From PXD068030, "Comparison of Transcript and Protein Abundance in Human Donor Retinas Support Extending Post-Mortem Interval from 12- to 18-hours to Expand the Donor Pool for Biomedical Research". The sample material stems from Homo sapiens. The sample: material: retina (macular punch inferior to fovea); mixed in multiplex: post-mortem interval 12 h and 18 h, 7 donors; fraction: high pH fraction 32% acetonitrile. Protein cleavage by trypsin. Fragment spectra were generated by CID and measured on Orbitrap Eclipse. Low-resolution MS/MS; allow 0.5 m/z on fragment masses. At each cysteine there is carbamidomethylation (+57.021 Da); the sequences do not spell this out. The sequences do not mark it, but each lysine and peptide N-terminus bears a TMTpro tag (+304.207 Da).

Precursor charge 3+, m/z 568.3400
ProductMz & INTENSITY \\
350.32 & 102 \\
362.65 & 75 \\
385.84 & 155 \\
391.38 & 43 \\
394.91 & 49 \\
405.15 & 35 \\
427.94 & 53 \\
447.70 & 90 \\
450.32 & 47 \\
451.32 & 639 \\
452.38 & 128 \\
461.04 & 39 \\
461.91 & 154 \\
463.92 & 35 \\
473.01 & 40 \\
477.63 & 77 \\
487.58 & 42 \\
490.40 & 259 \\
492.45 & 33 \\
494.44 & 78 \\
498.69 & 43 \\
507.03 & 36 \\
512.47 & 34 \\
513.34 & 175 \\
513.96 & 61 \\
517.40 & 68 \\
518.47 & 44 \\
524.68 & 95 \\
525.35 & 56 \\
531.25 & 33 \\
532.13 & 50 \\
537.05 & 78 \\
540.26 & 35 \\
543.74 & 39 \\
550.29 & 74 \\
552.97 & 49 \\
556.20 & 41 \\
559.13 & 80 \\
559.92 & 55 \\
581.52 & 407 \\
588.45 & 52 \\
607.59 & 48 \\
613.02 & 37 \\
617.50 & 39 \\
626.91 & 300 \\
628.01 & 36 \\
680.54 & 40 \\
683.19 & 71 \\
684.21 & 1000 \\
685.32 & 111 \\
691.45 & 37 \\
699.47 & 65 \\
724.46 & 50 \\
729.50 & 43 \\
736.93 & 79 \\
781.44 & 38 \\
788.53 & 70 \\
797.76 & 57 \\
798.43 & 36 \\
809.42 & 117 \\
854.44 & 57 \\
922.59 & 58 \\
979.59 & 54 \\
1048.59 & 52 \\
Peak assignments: y4 2+ 391.38 | y5 2+ 447.70 | y1 451.32 | y1 M+1 452.38 | b5 2+ 461.91 | b6 2+ 490.40 | b2 581.52 | b8 2+ 626.91 | b3 680.54 | y3 724.46 | y4 781.44 | b4 809.42 | b5 922.59 | b6 979.59
Plausible peptides:
* YLVELGCIK - very strong, 99%
Monoisotopic mass: 1701.9985 Da; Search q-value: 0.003; Protein match: Importin subunit alpha-5 (KPNA1, P52294); Position in protein: 418-426; Precursor neutral mass: 1701.998 Da